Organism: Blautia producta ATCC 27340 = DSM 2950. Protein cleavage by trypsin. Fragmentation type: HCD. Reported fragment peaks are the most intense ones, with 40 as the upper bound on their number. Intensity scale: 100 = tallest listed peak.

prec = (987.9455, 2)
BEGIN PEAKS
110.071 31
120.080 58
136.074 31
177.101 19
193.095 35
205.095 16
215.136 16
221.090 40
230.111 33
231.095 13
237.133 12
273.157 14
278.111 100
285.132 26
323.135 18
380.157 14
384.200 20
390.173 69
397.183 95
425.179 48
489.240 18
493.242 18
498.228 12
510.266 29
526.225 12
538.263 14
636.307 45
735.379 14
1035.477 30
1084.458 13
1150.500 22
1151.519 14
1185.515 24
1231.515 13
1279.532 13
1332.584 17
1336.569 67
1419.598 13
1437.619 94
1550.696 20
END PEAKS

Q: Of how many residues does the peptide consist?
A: Residues: 18.

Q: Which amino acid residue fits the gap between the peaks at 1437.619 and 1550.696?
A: For a gap of 113.077, the match is leucine or isoleucine (L/I), with residue mass 113.084.

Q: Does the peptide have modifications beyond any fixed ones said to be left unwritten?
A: No, nothing to report.

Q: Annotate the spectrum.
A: 390.173: y3 +HFS, 489.240: y4 +V, 636.307: y5 +F, 735.379: y6 +V, 1035.477: y9 +GQD, 1150.500: y10 +D, 1336.569: y12 +GE, 1437.619: y13 +T, 1550.696: y14 +I, 221.090: b2 +GY, 278.111: b3 +G, 425.179: b4 +F, 538.263: b5 +I, 1419.598: y13-H2O, 193.095: a2, 397.183: a4, 510.266: a5, 177.101: internal GF-CO, 205.095: internal GF, 215.136: internal IT, 237.133: internal VH, 285.132: internal HF, 384.200: internal FVH, 110.071: imm. H, 120.080: imm. F, 136.074: imm. Y

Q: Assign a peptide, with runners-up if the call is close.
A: GYGFITGEDGQDVFVHFS
Confidence in the match: 99%

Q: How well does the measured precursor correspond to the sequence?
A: The calculated m/z is 987.9471, so the error is -1.6 ppm.

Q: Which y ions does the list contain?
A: y3, y4, y5, y6, y9, y10, y12, y13 and y14.